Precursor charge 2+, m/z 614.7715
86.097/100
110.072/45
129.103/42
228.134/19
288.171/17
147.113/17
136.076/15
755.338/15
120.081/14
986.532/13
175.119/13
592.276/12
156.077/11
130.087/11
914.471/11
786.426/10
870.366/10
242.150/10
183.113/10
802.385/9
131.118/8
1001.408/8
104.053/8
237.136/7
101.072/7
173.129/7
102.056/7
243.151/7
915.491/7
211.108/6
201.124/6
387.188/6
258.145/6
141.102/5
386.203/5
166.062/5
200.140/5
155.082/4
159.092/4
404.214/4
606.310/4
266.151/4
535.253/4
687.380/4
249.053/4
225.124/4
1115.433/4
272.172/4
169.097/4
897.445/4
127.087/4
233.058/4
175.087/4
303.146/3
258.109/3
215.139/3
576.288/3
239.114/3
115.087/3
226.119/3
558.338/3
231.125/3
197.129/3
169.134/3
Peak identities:
- 147.11: y1 +K
- 404.21: y3 +QE
- 535.25: y4 +M
- 592.28: y5 +G
- 755.34: y6 +Y
- 870.37: y7 +D
- 1001.41: y8 +M
- 228.13: b2 +IN
- 129.10: y1-H2O
- 130.09: y1-NH3
- 258.15: y2-H2O
- 386.20: y3-H2O
- 387.19: y3-NH3
- 211.11: b2-NH3
- 200.14: a2
- 258.11: int. QE
- 86.10: imm. L/I
- 101.07: imm. Q
- 102.06: imm. E
- 104.05: imm. M
- 136.08: imm. Y
Leading candidate: INMDYGMQEK
How sure: 0.99
Chemical formula: C51H81N13O18S2
Share of listed intensity explained: 50%
Backbone bonds with an ion: 7 of 9
From protein: Deoxynucleoside triphosphate triphosphohydrolase SAMHD1 (SAMHD1, Q9Y3Z3)
Residues: 503-512
Species: Homo sapiens
Measured neutral mass: 1227.528 Da
Stretches of unproven order: I1-N2, Q8-E9

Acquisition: Source organism: Homo sapiens. Recorded for this sample: material: colon mucosa biopsy (sigmoid); clinical group: ulcerative colitis (non-inflamed tissue); method: nanoLC C18, Q Exactive Plus, positive DDA, label-free. The spectra were recorded with HCD fragmentation.